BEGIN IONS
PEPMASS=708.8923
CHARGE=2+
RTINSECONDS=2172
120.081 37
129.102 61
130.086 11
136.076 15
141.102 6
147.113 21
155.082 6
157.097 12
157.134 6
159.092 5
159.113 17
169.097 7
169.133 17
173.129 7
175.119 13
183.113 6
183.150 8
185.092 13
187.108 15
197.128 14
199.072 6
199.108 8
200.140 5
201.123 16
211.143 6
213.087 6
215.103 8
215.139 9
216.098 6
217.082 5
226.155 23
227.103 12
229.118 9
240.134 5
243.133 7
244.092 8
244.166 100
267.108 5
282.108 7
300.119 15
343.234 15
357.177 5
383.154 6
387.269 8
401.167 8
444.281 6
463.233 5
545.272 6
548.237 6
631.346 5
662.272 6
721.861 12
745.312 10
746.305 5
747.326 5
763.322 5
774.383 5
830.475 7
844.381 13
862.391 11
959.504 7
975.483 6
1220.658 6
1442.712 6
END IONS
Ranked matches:
- VPSDTFNTVIVPK | more likely than not
Measured neutral mass: 1415.770 Da
Identified fragments:
  120.081 immonium F
  129.102 y1-H2O
  130.086 y1-NH3
  147.113 y1
  169.133 a2
  197.128 b2
  226.155 y2-H2O
  244.166 y2
  282.108 PSD-H2O internal
  300.119 PSD internal
  343.234 y3
  401.167 PSDT internal
  548.237 PSDTF internal
  844.381 b8-H2O
  862.391 b8
  1220.658 y11

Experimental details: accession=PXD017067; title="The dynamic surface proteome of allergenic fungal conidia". The sample: organism: Alternaria alternata; material: resting conidia. Enzyme used for proteolysis: trypsin. Instrument for these spectra: Q Exactive.